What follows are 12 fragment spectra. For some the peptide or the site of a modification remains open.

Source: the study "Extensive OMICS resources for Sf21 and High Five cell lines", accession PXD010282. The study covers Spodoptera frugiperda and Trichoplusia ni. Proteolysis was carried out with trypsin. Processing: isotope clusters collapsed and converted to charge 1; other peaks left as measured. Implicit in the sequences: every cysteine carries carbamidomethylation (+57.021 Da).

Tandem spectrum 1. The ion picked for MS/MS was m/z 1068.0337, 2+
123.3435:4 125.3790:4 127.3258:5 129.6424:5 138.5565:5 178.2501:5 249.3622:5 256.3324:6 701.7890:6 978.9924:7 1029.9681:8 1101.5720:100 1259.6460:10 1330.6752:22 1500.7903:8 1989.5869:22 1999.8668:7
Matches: {"FENPFGLASAPPTTNTAMIR": "60%"}
What each peak is:
ion	m/z
y10	1101.57
y12	1259.65
y13	1330.68
y15	1500.79

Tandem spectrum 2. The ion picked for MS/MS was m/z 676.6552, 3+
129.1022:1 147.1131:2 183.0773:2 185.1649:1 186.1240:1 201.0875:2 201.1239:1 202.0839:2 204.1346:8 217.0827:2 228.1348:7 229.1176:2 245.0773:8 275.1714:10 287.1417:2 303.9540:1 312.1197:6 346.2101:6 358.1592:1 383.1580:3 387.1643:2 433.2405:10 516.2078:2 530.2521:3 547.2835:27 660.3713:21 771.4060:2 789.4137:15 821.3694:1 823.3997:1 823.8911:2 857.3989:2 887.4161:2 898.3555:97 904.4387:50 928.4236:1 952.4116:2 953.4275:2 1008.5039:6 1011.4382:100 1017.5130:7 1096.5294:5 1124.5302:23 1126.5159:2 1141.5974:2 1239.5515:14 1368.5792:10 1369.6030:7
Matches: {"[Gln->pyro-Glu]-QAEAERDDLLDELNSAAGK": "99%"}
PTMs: cyclisation to pyroglutamate on the N-terminus; Calculated monoisotopic mass: 2026.9443 Da; Precursor mass error: -0.3 ppm; Explained intensity: 94%; Bonds covered: 14 of 18; Source protein: Myosin heavy chain, non-muscle isoform X1 (LOC113492215, A0A7E5VAS2)
What each peak is:
ion	m/z
y1-H2O	129.10
y1	147.11
b2	183.08
y2-H2O	186.12
int(AE)	201.09
int(DL-CO)	201.12
int(NS)	202.08
y2	204.13
int(DE-CO)	217.08
int(LN)	228.13
int(DL)	229.12
int(DE)	245.08
y3	275.17
b3	312.12
y4	346.21
int(LDE)	358.16
b4	383.16
int(RDD)	387.16
y5	433.24
int(ERDD)	516.21
y6-NH3	530.25
y6	547.28
y7	660.37
y8-H2O	771.41
y8	789.41
y15++	823.40
y9-NH3	887.42
b8	898.36
y9	904.44
b9	1011.44
y10	1017.51
a10	1096.53
b10	1124.53
b11	1239.55
b12	1368.58

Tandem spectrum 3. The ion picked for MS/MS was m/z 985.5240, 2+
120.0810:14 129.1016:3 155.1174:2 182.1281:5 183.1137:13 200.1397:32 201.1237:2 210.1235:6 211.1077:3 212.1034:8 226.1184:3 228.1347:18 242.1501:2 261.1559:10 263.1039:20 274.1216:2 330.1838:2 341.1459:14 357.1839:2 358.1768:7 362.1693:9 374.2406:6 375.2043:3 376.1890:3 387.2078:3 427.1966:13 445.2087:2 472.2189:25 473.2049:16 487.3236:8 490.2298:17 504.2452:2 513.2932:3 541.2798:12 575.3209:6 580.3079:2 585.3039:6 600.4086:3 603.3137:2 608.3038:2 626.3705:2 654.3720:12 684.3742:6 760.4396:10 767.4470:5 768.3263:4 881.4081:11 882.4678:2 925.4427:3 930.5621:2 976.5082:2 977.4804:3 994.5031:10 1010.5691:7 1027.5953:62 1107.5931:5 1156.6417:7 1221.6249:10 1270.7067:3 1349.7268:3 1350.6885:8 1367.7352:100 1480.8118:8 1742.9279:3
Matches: {"QVFDLPNEPGLCLLLNK": "99%"}
PTMs: only the fixed ones; Calculated monoisotopic mass: 1969.0343 Da; Precursor mass error: -0.4 ppm; Explained intensity: 78%; Bonds covered: 11 of 16; Source protein: Multifunctional protein ADE2 (LOC113494584, A0A7E5VKG6)
What each peak is:
ion	m/z
imm. F	120.08
y1-H2O	129.10
a2	200.14
b2-H2O	210.12
b2-NH3	211.11
int(PN)	212.10
b2	228.13
y2	261.16
int(FD)	263.10
int(LC)	274.12
int(PNE)	341.15
b3-NH3	358.18
int(VFD)	362.17
y3	374.24
b3	375.20
int(FDL)	376.19
int(LCL)	387.21
b4-H2O	472.22
b4-NH3	473.20
y4	487.32
b4	490.23
int(PGLCL)	541.28
a5	575.32
b5-H2O	585.30
y5	600.41
b5	603.31
int(PNEPGL)	608.30
y12++	684.37
y6	760.44
b8-H2O	925.44
y9-NH3	1010.57
y9	1027.60
y10	1156.64
y12-H2O	1349.73
y12	1367.74
y13	1480.81
y15	1742.93

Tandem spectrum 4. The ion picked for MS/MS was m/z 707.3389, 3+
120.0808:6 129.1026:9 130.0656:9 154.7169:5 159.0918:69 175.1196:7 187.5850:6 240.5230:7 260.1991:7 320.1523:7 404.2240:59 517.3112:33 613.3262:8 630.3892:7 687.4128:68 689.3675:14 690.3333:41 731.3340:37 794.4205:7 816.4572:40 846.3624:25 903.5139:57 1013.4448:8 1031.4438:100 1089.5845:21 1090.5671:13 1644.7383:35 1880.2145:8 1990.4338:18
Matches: {"RPTSSSDDGQWSEGLISAAR": "90%"}
PTMs: none; Calculated monoisotopic mass: 2118.9930 Da; Precursor mass error: +0.9 ppm; Explained intensity: 65%; Bonds covered: 9 of 19
What each peak is:
ion	m/z
imm. W	159.09
y1	175.12
y4	404.22
y5	517.31
y6	630.39
y7	687.41
b7	731.33
y8	816.46
b8	846.36
b10-H2O	1013.44
b10	1031.44
y10	1089.58

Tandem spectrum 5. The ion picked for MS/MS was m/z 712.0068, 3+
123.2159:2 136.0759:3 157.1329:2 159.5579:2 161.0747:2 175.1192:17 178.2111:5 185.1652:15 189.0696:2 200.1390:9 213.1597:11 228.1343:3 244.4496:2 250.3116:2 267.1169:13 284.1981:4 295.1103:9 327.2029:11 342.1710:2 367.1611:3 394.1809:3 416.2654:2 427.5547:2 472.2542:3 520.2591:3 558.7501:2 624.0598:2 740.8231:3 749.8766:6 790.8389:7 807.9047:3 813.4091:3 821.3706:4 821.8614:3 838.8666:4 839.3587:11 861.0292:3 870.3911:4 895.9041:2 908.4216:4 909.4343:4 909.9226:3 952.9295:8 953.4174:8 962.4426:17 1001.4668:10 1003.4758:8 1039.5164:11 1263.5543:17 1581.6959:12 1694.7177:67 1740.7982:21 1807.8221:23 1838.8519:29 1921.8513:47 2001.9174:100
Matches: {"VLNINTTDFDEEDRAPER": "99%"}
PTMs: none; Calculated monoisotopic mass: 2132.9974 Da; Precursor mass error: +0.5 ppm; Explained intensity: 45%; Bonds covered: 9 of 17; Source protein: non-specific serine/threonine protein kinase (LOC113494260, A0A7E5VJ51)
What each peak is:
ion	m/z
y1	175.12
a2	185.17
int(LN-CO)	200.14
b2	213.16
int(LN)	228.13
b3	327.20
y4	472.25
y9++	558.75
y13++	790.84
y14-H2O++	838.87
y14-NH3++	839.36
y15-NH3++	895.90
y8	1001.47
y10	1263.55
y14	1694.72
y15	1807.82
y16	1921.85

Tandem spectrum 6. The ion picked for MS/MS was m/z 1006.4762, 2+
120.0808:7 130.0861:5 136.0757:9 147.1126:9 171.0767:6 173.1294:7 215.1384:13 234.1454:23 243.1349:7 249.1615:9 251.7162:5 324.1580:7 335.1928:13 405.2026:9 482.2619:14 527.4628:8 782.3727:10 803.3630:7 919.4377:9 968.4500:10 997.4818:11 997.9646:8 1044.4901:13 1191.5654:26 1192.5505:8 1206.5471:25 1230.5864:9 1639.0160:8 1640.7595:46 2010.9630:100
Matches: {"EIEPSHQFYVNDAFTSK": "99%"}
PTMs: none; Calculated monoisotopic mass: 2010.9323 Da; Precursor mass error: +2.7 ppm; Explained intensity: 54%; Bonds covered: 9 of 16
What each peak is:
ion	m/z
imm. F	120.08
y1-NH3	130.09
imm. Y	136.08
y1	147.11
a2	215.14
y2	234.15
b2	243.13
y3	335.19
y4	482.26
y7	782.37
b7-H2O	803.36
b8	968.45
precursor-H2O++	997.48
precursor-NH3++	997.96
y9	1044.49
y10	1191.57
b10	1230.59
y14	1640.76

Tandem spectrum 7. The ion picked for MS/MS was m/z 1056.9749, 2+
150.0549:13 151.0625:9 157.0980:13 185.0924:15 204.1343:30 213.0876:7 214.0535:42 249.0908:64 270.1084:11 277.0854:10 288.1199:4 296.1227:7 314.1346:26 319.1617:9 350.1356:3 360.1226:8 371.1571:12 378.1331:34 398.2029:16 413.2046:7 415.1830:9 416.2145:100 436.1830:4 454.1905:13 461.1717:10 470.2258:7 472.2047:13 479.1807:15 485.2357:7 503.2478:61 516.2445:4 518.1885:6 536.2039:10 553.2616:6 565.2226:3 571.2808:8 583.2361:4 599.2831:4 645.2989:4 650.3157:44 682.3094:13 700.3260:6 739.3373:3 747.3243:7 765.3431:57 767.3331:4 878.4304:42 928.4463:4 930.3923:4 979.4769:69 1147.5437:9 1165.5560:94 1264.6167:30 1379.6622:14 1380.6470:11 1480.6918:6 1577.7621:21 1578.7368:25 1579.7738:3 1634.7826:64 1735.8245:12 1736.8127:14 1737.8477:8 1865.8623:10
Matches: {"TM[Oxidation]ETGPTDVWTLDFSPDGK": "99%"}
PTMs: oxidation on M2; Calculated monoisotopic mass: 2111.9358 Da; Precursor mass error: -0.2 ppm; Explained intensity: 81%; Bonds covered: 16 of 18
What each peak is:
ion	m/z
b2-CH4SO	185.09
y2	204.13
int(PD)	213.09
b2	249.09
int(PDG)	270.11
int(M[Oxidation]E)	277.09
int(ETG)	288.12
b3-CH4SO	314.13
y3	319.16
a3	350.14
b3-H2O	360.12
int(GPTD)	371.16
b3	378.13
y4-H2O	398.20
int(PTDV)	413.20
b4-CH4SO	415.18
y4	416.21
b4-H2O	461.17
b5-CH4SO	472.20
b4	479.18
y5-H2O	485.24
y5	503.25
int(WTLD)	516.24
b5-H2O	518.19
b5	536.20
int(PTDVW)	599.28
y6	650.32
y7-H2O	747.32
y7	765.34
y8	878.43
b9-H2O	930.39
y9	979.48
y10-H2O	1147.54
y10	1165.56
y11	1264.62
y12	1379.66
y13	1480.69
y14	1577.76
y15	1634.78
y16	1735.82

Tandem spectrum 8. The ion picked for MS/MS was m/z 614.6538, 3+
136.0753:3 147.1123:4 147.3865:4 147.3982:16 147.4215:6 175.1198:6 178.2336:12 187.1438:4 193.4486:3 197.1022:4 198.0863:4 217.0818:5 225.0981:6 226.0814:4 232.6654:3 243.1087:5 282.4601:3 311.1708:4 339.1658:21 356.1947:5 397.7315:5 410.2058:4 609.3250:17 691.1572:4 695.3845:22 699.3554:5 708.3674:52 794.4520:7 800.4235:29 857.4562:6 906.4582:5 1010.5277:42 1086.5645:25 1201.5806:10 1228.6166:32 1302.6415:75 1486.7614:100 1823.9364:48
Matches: {"QNLALTDEQLAQRGER": "99%"}
PTMs: none; Calculated monoisotopic mass: 1840.9391 Da; Precursor mass error: +0.2 ppm; Explained intensity: 59%; Bonds covered: 8 of 15; Source protein: Small glutamine-rich tetratricopeptide repeat-containing protein alpha-like (LOC113499301, A0A7E5W4H2)
What each peak is:
ion	m/z
y1	175.12
int(TD)	217.08
b2-H2O	225.10
b2-NH3	226.08
b2	243.11
b3-NH3	339.17
b3	356.19
b4-NH3	410.21
y6-NH3	699.36
y12++	708.37
y14++	800.42
y15++	857.46
y9	1086.56
y10	1201.58
y11	1302.64
y13	1486.76

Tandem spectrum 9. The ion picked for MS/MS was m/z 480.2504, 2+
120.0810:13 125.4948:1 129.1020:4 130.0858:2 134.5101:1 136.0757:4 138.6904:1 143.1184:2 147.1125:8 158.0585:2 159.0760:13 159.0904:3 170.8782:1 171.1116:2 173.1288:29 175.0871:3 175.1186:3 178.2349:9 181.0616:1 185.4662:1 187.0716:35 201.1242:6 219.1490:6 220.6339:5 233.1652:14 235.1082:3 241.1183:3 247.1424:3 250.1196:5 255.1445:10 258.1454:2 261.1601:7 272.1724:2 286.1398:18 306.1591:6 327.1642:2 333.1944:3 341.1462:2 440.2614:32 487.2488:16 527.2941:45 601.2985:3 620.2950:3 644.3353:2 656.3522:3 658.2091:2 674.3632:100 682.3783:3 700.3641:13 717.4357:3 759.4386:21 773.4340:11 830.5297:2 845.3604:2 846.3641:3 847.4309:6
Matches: {"DAVFSPAPR": "99%"}
PTMs: none; Calculated monoisotopic mass: 958.4872 Da; Precursor mass error: -1.0 ppm; Explained intensity: 61%; Bonds covered: 6 of 8; Source protein: Cell division cycle protein 27 homolog (LOC113501069, A0A7E5WB25)
What each peak is:
ion	m/z
imm. F	120.08
int(AV-CO)	143.12
a2	159.08
int(AV)	171.11
y1	175.12
b2	187.07
int(VF-CO)	219.15
y4++	220.63
int(FS)	235.11
int(VF)	247.14
y2-NH3	255.14
a3	258.15
y2	272.17
b3	286.14
y4	440.26
y5	527.29
y6-H2O	656.35
y6	674.36
y7	773.43

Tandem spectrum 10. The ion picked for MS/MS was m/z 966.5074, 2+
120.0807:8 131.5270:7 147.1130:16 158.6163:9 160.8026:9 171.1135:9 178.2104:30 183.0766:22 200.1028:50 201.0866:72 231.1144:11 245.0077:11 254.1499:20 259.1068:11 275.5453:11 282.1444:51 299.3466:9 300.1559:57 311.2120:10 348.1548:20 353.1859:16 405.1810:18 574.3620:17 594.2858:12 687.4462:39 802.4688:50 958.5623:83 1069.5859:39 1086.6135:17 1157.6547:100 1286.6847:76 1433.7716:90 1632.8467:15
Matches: {"EAVAQFEAQGVDLSNIIK": "99%"}
PTMs: none; Calculated monoisotopic mass: 1931.0000 Da; Precursor mass error: +0.1 ppm; Explained intensity: 83%; Bonds covered: 11 of 17
What each peak is:
ion	m/z
imm. F	120.08
y1	147.11
int(AV)	171.11
b2-H2O	183.08
int(AQ)	200.10
b2	201.09
b3-H2O	282.14
b3	300.16
int(FEA)	348.15
b4-H2O	353.19
y5	574.36
y6	687.45
y7	802.47
y9	958.56
y10-NH3	1069.59
y10	1086.61
y11	1157.65
y12	1286.68
y13	1433.77
y15	1632.85

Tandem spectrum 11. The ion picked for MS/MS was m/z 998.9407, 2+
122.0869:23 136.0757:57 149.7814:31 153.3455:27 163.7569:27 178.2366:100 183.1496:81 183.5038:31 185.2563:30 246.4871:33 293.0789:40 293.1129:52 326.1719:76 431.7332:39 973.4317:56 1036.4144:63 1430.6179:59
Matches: {"YEPLDETIESEYSFM[Oxidation]K": "60%"}
What each peak is:
ion	m/z
imm. Y	136.08
b2	293.11
int(PLD)	326.17
y8	1036.41

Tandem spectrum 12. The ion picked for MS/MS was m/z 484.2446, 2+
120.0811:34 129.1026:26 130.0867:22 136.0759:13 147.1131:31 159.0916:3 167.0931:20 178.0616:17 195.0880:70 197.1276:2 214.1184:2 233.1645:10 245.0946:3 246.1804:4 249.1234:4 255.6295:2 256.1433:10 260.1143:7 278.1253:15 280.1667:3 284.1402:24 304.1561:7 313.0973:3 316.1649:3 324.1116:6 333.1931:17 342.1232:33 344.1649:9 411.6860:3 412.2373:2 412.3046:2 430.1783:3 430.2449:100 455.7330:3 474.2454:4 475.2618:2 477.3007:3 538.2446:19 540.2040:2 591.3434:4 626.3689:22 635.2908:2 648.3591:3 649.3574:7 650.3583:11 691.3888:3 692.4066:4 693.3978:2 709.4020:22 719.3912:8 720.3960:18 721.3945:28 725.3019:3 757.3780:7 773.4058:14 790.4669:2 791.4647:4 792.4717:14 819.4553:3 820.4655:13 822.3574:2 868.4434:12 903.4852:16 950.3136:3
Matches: {"GHM[Oxidation]PVPWK": "99%"}
PTMs: oxidation on M3; Calculated monoisotopic mass: 966.4746 Da; Precursor mass error: +0.1 ppm; Explained intensity: 64%; Bonds covered: 6 of 7; Source protein: Sialin (LOC113497885, A0A7E5VYQ2)
What each peak is:
ion	m/z
y1-H2O	129.10
y1-NH3	130.09
y1	147.11
imm. W	159.09
a2	167.09
b2	195.09
int(PV)	197.13
int(M[Oxidation]P)	245.09
int(PW-CO)	256.14
b3-CH4SO	278.13
int(PW)	284.14
y2-NH3	316.16
b3-H2O	324.11
y2	333.19
b3	342.12
int(M[Oxidation]PV)	344.16
y3-H2O	412.24
y3	430.24
y7++	455.73
b5-CH4SO	474.25
b5	538.24
y5	626.37
b6	635.29
y6-CH4SO	709.40
b7-CH4SO	757.38
y6	773.41